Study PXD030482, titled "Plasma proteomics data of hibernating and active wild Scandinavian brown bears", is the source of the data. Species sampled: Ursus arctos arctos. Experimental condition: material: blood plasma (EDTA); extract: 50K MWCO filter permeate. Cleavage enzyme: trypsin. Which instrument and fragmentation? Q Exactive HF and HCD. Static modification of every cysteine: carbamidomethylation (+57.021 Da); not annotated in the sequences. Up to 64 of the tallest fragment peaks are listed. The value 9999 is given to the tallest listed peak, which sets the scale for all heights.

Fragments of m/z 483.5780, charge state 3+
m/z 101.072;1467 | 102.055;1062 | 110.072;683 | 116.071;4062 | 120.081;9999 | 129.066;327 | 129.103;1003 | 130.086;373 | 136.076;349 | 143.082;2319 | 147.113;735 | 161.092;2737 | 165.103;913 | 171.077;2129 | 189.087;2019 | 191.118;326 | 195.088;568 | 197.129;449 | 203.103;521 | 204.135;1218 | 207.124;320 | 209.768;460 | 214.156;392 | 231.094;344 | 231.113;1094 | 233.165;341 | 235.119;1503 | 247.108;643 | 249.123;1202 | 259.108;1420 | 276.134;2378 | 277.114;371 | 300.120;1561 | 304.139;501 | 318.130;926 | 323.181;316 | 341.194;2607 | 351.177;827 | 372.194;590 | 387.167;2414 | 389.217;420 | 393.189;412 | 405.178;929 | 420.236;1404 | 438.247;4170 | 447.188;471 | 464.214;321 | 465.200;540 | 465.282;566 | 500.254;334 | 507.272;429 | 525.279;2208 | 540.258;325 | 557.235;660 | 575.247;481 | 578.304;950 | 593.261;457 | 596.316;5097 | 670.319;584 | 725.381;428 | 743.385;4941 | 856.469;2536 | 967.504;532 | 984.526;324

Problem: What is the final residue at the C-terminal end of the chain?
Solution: K, lysine.

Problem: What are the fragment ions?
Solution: y_1 at 147.113, y_2 at 204.135, y_3 at 341.194, y_4 at 438.247, y_5 at 525.279, y_6 at 596.316, y_7 at 743.385, y_7^2+ at 372.194, y_8 at 856.469, y_9 at 984.526, b_2 at 189.087, b_3 at 318.130, b_4 at 465.200, b_5 at 593.261, y_1-H2O at 129.103, y_1-NH3 at 130.086, y_3-H2O at 323.181, y_4-H2O at 420.236, y_5-H2O at 507.272, y_6-H2O at 578.304, y_7-H2O at 725.381, y_9-NH3 at 967.504, b_2-H2O at 171.077, b_3-H2O at 300.120, b_4-H2O at 447.188, b_5-H2O at 575.247, a_2 at 161.092, int. HG at 195.088, int. PH-CO at 207.124, int. PH at 235.119, int. FQ at 276.134, int. EFQ-H2O at 387.167, int. FQL at 389.217, int. ASPH at 393.189, int. EFQ at 405.178, immonium Q at 101.072, immonium E at 102.055, immonium H at 110.072, immonium F at 120.081

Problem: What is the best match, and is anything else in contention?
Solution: STEFQLFASPHGK
Estimated probability: 0.99

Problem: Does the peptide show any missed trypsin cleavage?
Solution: None were missed.

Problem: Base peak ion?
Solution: m/z 120.081, ion immonium F, the immonium ion of phenylalanine.

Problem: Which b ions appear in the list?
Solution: b2, b3, b4 and b5.